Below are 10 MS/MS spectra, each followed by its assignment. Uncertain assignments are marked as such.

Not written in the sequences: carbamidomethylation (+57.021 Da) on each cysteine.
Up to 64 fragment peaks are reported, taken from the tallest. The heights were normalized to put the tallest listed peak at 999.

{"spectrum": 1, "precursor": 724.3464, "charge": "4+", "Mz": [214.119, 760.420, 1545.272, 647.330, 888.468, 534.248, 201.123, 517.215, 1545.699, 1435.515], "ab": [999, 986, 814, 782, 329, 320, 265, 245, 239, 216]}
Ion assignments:
201.12 → int IS
517.22 → y4-NH3
534.25 → y4
647.33 → y5
760.42 → y6
Best match: SYLIYMFGISSDAVGESNEALLEEEK
Confidence in the match: 60%
Also possible: none found
Neutral mass: 2893.356 Da

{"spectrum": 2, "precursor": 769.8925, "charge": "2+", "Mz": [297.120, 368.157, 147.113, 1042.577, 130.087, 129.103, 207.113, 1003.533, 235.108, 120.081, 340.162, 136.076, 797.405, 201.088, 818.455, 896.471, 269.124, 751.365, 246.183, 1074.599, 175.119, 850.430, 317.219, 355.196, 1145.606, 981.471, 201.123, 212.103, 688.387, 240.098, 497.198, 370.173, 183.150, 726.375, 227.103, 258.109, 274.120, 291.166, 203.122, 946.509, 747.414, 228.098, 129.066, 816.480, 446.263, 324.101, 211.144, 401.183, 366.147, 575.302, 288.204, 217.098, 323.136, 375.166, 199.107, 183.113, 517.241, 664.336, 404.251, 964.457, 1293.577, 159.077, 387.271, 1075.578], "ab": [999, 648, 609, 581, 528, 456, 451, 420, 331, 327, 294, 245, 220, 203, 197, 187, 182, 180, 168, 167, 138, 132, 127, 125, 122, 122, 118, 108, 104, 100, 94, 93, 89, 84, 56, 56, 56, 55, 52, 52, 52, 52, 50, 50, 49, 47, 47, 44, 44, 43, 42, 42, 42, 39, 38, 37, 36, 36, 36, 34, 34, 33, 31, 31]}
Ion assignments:
129.07 → int GA
129.10 → y1-H2O
130.09 → y1-NH3
147.11 → y1
199.11 → int EP-CO
201.09 → int AE
212.10 → a3
227.10 → int EP
240.10 → b3
246.18 → y2
258.11 → int GAE
269.12 → a4
297.12 → b4
317.22 → y3
340.16 → a5
355.20 → int PEK
368.16 → b5
446.26 → y4
497.20 → b6
575.30 → y5
688.39 → y6
816.48 → y7
1042.58 → y9
1293.58 → b13
Best match: [Gln->pyro-Glu]-QGAGAEPEKLEEAVK
Confidence in the match: 90%
Also possible: none found
Precursor error: +5.2 ppm
Species: Sordaria macrospora
Neutral mass: 1537.770 Da

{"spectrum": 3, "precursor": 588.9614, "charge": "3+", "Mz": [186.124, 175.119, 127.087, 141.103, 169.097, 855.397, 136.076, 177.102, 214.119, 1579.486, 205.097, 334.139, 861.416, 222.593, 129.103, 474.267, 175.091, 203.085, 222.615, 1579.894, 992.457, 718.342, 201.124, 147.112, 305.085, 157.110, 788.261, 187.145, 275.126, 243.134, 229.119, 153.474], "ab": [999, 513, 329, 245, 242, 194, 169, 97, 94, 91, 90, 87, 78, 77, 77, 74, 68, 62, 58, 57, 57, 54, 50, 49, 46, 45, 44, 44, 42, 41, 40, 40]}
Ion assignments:
157.11 → y1-H2O
175.12 → y1
177.10 → int GF-CO
186.12 → a2
201.12 → int DL-CO
205.10 → int GF
214.12 → b2
229.12 → int DL
243.13 → int EL
275.13 → int HH
334.14 → int GFE
474.27 → y4
718.34 → y6
855.40 → y7
992.46 → y8
Best match: NVGFELLHHEDLADR
Confidence in the match: 90%
Also possible: none found
Precursor error: +1.9 ppm
Species: Sordaria macrospora
Neutral mass: 1763.862 Da

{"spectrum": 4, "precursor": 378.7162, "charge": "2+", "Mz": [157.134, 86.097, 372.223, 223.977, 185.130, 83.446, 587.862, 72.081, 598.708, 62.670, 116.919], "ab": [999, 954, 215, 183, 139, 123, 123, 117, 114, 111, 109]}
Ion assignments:
86.10 → L/I immonium
157.13 → a2
185.13 → b2
372.22 → y4
Best match: ALEAPGAK
Confidence in the match: 90%
Also possible: none found
Precursor error: +0.1 ppm
Species: Sordaria macrospora
Neutral mass: 755.418 Da

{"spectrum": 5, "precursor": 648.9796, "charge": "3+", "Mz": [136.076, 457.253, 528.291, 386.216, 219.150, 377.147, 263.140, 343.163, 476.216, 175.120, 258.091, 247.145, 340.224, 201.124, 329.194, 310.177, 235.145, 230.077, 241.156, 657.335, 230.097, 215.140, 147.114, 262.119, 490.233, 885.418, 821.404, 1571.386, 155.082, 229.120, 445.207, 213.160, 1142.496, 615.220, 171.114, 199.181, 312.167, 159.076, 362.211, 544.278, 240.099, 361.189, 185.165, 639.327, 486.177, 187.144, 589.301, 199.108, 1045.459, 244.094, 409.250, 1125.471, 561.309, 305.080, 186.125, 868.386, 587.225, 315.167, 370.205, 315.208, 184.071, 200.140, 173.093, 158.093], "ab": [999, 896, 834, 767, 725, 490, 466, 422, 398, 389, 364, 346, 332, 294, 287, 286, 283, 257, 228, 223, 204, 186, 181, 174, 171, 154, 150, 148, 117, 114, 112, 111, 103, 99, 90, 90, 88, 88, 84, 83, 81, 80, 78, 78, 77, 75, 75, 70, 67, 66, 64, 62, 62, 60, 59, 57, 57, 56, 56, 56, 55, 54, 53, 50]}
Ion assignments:
155.08 → int GP
158.09 → y1-NH3
171.11 → int TP-CO
175.12 → y1
187.14 → int IT-CO
199.11 → int TP
201.12 → int DI-CO
215.14 → int IT
219.15 → a2
229.12 → int DI
230.08 → int ND
230.10 → int PC-CO
244.09 → int NE
247.15 → b2
258.09 → int PC
262.12 → int FN
312.17 → y3-NH3
329.19 → y3
343.16 → int NDI
361.19 → b3
377.15 → int FND
386.22 → y4
457.25 → y5
476.22 → b4
486.18 → int PCNN
490.23 → int FNDI
528.29 → y6
561.31 → a5
589.30 → b5
615.22 → int PCNNE
639.33 → y7-H2O
657.34 → y7
868.39 → y9-NH3
885.42 → y9
1045.46 → y10
1125.47 → y11-NH3
1142.50 → y11
Best match: VFNDIITPCNNEAAGPGR
Confidence in the match: 99%
Also possible: none found
Precursor error: +0.5 ppm
Species: Sordaria macrospora
Neutral mass: 1943.917 Da

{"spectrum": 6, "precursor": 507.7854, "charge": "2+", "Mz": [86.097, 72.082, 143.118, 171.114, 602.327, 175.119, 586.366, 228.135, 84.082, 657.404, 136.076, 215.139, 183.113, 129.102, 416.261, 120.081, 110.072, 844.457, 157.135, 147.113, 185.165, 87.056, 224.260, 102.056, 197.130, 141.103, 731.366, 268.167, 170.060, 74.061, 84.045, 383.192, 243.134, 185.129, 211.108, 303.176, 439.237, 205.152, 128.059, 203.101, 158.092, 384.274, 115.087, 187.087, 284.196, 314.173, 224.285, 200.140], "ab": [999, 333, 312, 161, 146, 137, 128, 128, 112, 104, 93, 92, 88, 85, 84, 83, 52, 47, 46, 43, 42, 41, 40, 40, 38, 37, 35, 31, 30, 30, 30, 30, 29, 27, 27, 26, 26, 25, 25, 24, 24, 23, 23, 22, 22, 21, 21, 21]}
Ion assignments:
72.08 → V immonium
84.05 → E-H2O immonium
86.10 → L/I immonium
102.06 → E immonium
143.12 → a2
158.09 → y1-NH3
171.11 → b2
175.12 → y1
215.14 → int LE-CO
243.13 → int LE
284.20 → b3
303.18 → y2
314.17 → int LEA
416.26 → y3
602.33 → y5
731.37 → y6
844.46 → y7
Best match: AVLEADIQR
Confidence in the match: 90%
Also possible: none found
Precursor error: +5.6 ppm
Species: Sordaria macrospora
Neutral mass: 1013.556 Da

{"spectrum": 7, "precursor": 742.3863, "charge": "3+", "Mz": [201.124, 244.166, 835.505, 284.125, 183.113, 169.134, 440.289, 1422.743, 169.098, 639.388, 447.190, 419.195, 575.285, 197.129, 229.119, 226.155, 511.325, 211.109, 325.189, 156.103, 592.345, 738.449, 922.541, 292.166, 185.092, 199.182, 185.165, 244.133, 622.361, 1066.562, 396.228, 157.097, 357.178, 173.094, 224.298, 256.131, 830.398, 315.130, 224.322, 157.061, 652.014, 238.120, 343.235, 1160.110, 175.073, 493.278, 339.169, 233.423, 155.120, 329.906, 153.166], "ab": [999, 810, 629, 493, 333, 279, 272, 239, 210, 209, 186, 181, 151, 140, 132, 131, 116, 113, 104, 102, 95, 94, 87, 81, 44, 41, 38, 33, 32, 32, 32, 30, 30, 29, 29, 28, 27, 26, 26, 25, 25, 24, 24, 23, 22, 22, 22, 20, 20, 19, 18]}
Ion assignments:
157.06 → int SS-H2O
157.10 → int PS-CO
169.10 → int PA
169.13 → int VP-CO
173.09 → int AT
175.07 → int SS
185.09 → int PS
197.13 → int VP
201.12 → a2
211.11 → b2-H2O
226.16 → y2-H2O
229.12 → b2
238.12 → int PSA-H2O
244.17 → y2
256.13 → int PSA
284.13 → int PAD
292.17 → int YK
325.19 → int PVQ
343.24 → y3
357.18 → int PSAT
396.23 → int PVQA
440.29 → y4
447.19 → int PADY
493.28 → int PVQAP
511.33 → y5
575.29 → int PADYK
592.35 → int PVQAPV
622.36 → y6-NH3
639.39 → y6
738.45 → y7
835.51 → y8
922.54 → y9
1422.74 → y15
Best match: EVPADYKPSATGSSPVQAPVPK
Confidence in the match: 90%
Also possible: none found
Precursor error: -0.2 ppm
Species: Sordaria macrospora
Neutral mass: 2224.137 Da

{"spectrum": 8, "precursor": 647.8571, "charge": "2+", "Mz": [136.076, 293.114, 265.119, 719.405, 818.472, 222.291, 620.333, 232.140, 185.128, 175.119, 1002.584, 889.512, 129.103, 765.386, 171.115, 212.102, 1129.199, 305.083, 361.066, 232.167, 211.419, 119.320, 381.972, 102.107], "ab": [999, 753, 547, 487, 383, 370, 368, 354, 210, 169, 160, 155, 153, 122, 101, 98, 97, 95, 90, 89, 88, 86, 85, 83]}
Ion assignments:
136.08 → Y immonium
171.12 → int AV
175.12 → y1
185.13 → int LA
265.12 → a2
293.11 → b2
620.33 → y6
719.41 → y7
818.47 → y8
889.51 → y9
1002.58 → y10
Best match: YELAVVSSSALR
Confidence in the match: 90%
Also possible: none found
Precursor error: +5.2 ppm
Species: Sordaria macrospora
Neutral mass: 1293.700 Da

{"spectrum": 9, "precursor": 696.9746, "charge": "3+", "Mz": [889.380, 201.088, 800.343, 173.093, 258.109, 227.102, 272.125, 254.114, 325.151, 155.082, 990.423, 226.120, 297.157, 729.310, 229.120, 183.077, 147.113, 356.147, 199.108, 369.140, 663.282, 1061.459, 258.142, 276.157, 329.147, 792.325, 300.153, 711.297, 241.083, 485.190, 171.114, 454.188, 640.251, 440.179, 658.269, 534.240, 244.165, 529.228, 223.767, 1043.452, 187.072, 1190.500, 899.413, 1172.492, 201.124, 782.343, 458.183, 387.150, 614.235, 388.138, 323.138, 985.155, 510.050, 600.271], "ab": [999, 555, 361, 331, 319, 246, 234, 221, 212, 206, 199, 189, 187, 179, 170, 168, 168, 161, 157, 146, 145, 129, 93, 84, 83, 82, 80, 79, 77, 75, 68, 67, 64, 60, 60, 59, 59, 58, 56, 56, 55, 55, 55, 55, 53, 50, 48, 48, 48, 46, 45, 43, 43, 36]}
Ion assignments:
147.11 → y1
171.11 → int AV
173.09 → a2
183.08 → b2-H2O
187.07 → int EG
199.11 → int TP
201.09 → b2
201.12 → int VE-CO
227.10 → int PE
229.12 → int VE
254.11 → b3-H2O
258.11 → int AEG
258.14 → y2-H2O
272.13 → b3
276.16 → y2
323.14 → y5-H2O 2+
325.15 → b4-H2O
329.15 → int AAEG
356.15 → int PEE
387.15 → int AEGE
388.14 → int EEE
454.19 → b5-H2O
485.19 → int PEEE
529.23 → b6
534.24 → y4
614.24 → int PEEEE
640.25 → b7-H2O
658.27 → b7
663.28 → y5
711.30 → b8-H2O
729.31 → b8
782.34 → b9-H2O
792.33 → y6
800.34 → b9
889.38 → y7
899.41 → b10
990.42 → y8
1043.45 → y9-H2O
1061.46 → y9
1172.49 → y10-H2O
1190.50 → y10
Best match: EAAAEGEAAVEATPEEEEEK
Confidence in the match: 99%
Also possible: none found
Precursor error: +0.0 ppm
Species: Sordaria macrospora
Neutral mass: 2087.902 Da

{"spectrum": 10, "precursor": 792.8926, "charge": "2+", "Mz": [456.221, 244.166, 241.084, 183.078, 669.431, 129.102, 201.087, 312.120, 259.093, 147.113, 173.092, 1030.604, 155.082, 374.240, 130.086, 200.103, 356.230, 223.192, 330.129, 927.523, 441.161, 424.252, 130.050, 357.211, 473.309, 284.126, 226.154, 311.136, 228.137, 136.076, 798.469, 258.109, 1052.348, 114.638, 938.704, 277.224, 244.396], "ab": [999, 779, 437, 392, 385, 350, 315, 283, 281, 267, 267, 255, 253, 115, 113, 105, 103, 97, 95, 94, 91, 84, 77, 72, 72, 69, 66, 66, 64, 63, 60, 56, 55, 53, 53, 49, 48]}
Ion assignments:
129.10 → y1-H2O
130.09 → y1-NH3
147.11 → y1
173.09 → a2
183.08 → b2-H2O
201.09 → b2
312.12 → b3-H2O
330.13 → b3
356.23 → y3-H2O
357.21 → y3-NH3
374.24 → y3
441.16 → b4-H2O
473.31 → y4
669.43 → y6
798.47 → y7
927.52 → y8
Best match: EAEEAQEEPVVQVK
Confidence in the match: 99%
Also possible: none found
Precursor error: +1.7 ppm
Species: Sordaria macrospora
Neutral mass: 1583.771 Da

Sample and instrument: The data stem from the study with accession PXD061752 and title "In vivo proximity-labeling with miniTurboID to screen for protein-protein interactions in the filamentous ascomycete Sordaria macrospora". Species: Sordaria macrospora. Proteins were subjected to digestion with trypsin. Mass spectrometer: Q Exactive HF. Peaks come from MaxQuant's processed lists, in which most multiply charged fragments are given as 1+.